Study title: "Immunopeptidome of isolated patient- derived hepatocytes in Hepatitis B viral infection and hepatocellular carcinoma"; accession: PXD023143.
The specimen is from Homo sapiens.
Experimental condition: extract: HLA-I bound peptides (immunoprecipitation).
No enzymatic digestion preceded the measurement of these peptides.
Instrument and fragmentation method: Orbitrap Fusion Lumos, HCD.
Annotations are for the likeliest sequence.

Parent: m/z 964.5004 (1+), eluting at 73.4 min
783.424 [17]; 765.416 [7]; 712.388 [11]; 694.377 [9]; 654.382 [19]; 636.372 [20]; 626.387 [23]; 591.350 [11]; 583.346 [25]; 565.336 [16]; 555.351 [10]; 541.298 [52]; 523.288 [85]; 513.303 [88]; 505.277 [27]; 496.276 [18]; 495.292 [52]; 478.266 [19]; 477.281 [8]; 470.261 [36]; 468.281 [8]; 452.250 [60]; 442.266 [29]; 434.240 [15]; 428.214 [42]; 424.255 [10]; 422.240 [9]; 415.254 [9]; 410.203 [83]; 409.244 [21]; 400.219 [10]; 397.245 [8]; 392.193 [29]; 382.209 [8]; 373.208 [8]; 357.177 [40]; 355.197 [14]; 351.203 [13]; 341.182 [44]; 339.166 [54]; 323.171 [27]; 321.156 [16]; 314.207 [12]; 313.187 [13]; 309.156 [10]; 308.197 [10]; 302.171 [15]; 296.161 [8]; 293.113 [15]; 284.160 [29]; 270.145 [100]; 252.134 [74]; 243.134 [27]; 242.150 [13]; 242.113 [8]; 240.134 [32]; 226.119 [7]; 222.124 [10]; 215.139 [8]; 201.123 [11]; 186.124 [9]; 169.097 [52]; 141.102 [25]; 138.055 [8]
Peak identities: a2 = 141.102, b2 = 169.097, b3 = 240.134, internal-PAT-H2O = 252.134, internal-PAT = 270.145, internal-TSI-H2O = 284.160, y2-H2O = 293.113, internal-TSI = 302.171, a4 = 313.187, internal-SIL = 314.207, b4-H2O = 323.171, b4 = 341.182, internal-PATS = 357.177, internal-ATSI = 373.208, a5 = 400.219, b5-H2O = 410.203, internal-TSIL = 415.254, b5 = 428.214, internal-PATSI = 470.261, a6 = 513.303, b6-H2O = 523.288, b6 = 541.298, internal-PATSIL = 583.346, a7 = 626.387, b7-H2O = 636.372, b7 = 654.382, b8-H2O = 765.416, b8 = 783.424
Putative IDs:
#1 APATSILEY (confident, 99%)
Monoisotopic mass: 963.4913 Da; Matched intensity: 62%; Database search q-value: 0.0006; Source protein: KH domain-containing RNA-binding protein QKI (QKI, Q96PU8); Location: 295-303; Protein's organism: Homo sapiens; Residues the ladder does not order: A1-P2